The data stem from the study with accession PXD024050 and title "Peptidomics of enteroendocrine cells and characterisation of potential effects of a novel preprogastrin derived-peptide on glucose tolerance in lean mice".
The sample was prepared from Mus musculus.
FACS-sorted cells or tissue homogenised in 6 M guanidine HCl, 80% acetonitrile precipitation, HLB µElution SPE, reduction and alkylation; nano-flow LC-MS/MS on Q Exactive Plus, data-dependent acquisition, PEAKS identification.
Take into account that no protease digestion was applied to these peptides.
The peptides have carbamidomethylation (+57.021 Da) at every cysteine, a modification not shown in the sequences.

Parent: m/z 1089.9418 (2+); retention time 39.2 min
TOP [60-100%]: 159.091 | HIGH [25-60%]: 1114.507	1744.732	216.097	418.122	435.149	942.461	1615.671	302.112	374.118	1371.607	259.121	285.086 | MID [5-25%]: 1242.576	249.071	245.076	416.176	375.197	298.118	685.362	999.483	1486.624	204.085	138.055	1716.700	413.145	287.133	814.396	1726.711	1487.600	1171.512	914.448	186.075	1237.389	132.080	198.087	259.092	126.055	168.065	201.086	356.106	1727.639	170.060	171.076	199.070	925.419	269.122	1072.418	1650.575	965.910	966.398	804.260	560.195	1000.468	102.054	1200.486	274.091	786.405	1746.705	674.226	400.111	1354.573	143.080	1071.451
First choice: NTAEIREQGDGAEDEEWDD
Confidence: 0.99
Modified residues: none; Precursor mass error: +3.2 ppm; Matched intensity: 68%; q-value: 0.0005; Protein's organism: Mus musculus; Precursor neutral mass: 2177.869 Da; Residues whose order the peaks leave open: N1-T2, I5-R6
Fragment annotation:
- 102.054: imm E
- 159.091: imm W
- 198.087: b2-18
- 199.070: b2-17
- 201.086: AE internal
- 216.097: b2
- 245.076: ED internal
- 249.071: y2
- 259.092: EE internal
- 269.122: b3-18
- 287.133: b3
- 302.112: WD internal
- 356.106: EDE-18 internal
- 374.118: EDE internal
- 416.176: b4
- 435.149: y3
- 560.195: DEEW internal
- 685.362: b6
- 786.405: a7
- 814.396: b7
- 925.419: b8-17
- 942.461: b8
- 965.910: b17^2
- 999.483: b9
- 1114.507: b10
- 1171.512: b11
- 1237.389: y11
- 1242.576: b12
- 1354.573: b13-17
- 1371.607: b13
- 1486.624: b14
- 1615.671: b15
- 1726.711: b16-18
- 1744.732: b16